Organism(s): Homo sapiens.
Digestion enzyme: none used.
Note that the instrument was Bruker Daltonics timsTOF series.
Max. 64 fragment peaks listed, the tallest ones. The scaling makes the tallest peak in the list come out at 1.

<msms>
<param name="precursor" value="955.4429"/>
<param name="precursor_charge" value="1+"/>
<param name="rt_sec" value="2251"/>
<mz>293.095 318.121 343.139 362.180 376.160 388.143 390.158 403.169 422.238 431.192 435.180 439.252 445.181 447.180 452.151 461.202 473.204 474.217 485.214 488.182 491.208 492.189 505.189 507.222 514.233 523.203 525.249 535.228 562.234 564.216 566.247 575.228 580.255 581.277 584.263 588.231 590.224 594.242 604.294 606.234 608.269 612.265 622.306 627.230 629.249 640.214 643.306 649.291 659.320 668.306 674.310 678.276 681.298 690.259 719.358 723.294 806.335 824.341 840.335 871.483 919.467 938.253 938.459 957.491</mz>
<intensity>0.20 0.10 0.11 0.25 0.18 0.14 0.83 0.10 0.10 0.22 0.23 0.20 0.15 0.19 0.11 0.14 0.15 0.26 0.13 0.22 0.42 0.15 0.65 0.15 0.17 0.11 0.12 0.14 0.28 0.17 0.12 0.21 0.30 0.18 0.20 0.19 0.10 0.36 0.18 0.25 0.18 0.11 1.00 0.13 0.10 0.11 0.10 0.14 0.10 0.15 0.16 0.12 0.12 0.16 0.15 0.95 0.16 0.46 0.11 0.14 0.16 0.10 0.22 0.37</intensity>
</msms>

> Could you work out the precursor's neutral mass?
Taking the proton mass 1.00728 off the m/z and then multiplying by 1 gives 954.436 Da.

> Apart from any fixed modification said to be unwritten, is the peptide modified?
No modifications to list.

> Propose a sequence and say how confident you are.
AFDPYETL (high, 99%)

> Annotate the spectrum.
y3 = 362.180; internal PYE = 390.158; b4 = 431.192; internal PYET = 491.208; internal DPYE = 505.189; y4 = 525.249; b5 = 594.242; y5-H2O = 604.294; y5 = 622.306; b6 = 723.294; b7-H2O = 806.335; b7 = 824.341

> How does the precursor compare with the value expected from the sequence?
Compared with the calculated m/z (955.4407), the error amounts to +2.3 ppm.

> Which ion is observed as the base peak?
m/z 622.306 corresponds to y5, i.e. the last 5 residues (PYETL), charge 1+.

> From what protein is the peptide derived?
Son of sevenless homolog 2 (SOS2, Q07890), residues 289 to 296.